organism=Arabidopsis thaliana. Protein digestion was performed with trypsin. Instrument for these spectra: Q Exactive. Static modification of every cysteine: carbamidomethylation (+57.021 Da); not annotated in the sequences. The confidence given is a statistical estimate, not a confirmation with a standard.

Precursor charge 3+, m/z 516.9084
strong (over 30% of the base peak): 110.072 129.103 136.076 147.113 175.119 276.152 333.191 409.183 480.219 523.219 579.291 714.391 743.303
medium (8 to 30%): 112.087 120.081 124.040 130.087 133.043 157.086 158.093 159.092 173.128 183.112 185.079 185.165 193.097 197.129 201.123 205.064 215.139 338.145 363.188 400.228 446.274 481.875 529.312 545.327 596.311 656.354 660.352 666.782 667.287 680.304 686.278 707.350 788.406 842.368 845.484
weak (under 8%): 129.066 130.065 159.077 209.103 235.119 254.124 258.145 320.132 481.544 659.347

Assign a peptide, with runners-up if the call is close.
AEHAAVQVGYCSEK (confident, 99%)

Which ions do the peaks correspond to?
H immonium 110.072
y1-H2O+ 129.103
y1-NH3+ 130.087
C(cam) immonium 133.043
Y immonium 136.076
y1+ 147.113
HA internal 209.103
y2-H2O+ 258.145
y2+ 276.152
b3-H2O+ 320.132
b3+ 338.145
y3+ 363.188
b4+ 409.183
b5+ 480.219
y4+ 523.219
b6+ 579.291
y5+ 686.278
b7+ 707.350
y6+ 743.303
b8-H2O+ 788.406
y7+ 842.368